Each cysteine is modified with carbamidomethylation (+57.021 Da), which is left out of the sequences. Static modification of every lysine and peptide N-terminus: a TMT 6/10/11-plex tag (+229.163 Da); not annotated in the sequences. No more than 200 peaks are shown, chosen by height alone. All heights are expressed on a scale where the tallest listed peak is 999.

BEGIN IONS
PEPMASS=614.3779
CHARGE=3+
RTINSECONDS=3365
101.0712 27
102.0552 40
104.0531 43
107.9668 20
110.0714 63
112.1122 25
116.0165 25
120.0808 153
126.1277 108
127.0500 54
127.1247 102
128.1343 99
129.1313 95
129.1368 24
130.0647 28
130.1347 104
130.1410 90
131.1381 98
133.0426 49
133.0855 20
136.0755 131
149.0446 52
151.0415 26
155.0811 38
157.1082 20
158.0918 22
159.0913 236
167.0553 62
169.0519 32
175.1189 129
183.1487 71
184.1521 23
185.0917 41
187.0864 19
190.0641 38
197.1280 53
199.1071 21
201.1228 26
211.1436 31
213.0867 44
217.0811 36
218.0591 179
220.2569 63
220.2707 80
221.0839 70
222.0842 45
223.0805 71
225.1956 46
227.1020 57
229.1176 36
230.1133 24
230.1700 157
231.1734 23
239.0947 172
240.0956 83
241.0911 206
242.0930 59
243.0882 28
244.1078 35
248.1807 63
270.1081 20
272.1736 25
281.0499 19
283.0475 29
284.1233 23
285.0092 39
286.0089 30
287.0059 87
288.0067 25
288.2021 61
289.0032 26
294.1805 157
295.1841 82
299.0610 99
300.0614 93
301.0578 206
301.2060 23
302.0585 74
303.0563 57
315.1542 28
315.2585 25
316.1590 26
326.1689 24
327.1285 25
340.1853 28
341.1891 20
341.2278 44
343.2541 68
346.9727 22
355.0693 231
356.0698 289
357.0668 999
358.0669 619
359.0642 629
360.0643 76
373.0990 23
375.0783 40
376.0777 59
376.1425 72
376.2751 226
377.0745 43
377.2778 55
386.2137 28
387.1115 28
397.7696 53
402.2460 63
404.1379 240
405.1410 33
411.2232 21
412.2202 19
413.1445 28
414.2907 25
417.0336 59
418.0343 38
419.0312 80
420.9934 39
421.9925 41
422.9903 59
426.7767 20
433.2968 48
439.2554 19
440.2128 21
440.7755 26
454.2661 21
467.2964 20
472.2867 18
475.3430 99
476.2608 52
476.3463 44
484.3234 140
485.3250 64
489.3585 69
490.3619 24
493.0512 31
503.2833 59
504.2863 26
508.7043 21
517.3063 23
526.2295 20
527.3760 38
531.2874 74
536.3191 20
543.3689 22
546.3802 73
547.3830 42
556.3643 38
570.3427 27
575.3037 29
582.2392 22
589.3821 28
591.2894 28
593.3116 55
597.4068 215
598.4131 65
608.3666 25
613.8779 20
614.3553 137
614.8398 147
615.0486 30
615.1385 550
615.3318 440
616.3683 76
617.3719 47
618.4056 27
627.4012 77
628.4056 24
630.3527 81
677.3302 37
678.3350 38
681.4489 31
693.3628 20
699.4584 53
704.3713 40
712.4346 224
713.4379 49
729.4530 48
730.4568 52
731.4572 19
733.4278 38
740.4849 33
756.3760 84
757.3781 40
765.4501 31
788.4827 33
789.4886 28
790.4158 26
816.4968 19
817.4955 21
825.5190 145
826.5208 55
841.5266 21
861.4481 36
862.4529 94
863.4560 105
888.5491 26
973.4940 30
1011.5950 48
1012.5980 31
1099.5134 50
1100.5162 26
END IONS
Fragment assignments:
376.2751,y(1) +K
489.3585,y(2) +L
618.4056,y(3) +E
733.4278,y(4) +D
472.2867,y(6)(2+) +PL
301.2060,b(1) +A
556.3643,b(4) +AIA
627.4012,b(5) +A
740.4849,b(6) +L
841.5266,b(7) +T
608.3666,parent-H2O(3+)
102.0552,immonium E
230.1700,cleaved tag
126.1277,reporter
127.1247,reporter
128.1343,reporter
129.1313,reporter
129.1368,reporter
130.1347,reporter
130.1410,reporter
131.1381,reporter
231.1734,cleaved tag iso1
377.2778,y(1) iso1
490.3619,y(2) iso1
628.4056,b(5) iso1
Best hit: AAIAALTGPLDELK [90%]
Mods: only the fixed ones
Chemical formula: C78[13C]8H147N17[15N]2O24
Monoisotopic mass: 1840.1075 Da
Matched intensity: 11%
Bond coverage: 10 of 13
From protein: Pyridoxal phosphate-dependent aminotransferase (E8L03_14165, A0ABX6NHG1)
Protein positions: 277-290
Organism: Oceanidesulfovibrio marinus
Observed mass: 1840.112 Da
Order not shown by the fragments: A2-A4, P9-L10
Apparently also in the isolation window: DFTYIDDIVEGVAR/3 at m/z 614.66, with y(1) 175.1189, y(4) 402.2460, y(5) 531.2874, b(3) 593.3116, y(6) 630.3527, b(4) 756.3760, y(9) 973.4940, b(7) 1099.5134

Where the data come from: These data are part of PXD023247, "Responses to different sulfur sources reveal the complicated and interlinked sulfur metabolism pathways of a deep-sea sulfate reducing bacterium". The sample comes from Oceanidesulfovibrio marinus. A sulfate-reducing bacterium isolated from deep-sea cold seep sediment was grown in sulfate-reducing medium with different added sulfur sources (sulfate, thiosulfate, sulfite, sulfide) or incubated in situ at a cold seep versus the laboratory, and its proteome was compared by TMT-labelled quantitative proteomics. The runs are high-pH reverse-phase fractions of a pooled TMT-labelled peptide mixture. Sample conditions: run type: fraction series; strain: CS1; material: cells. Enzymatic digestion was performed using trypsin. How were the spectra acquired? On Q Exactive Plus, using HCD.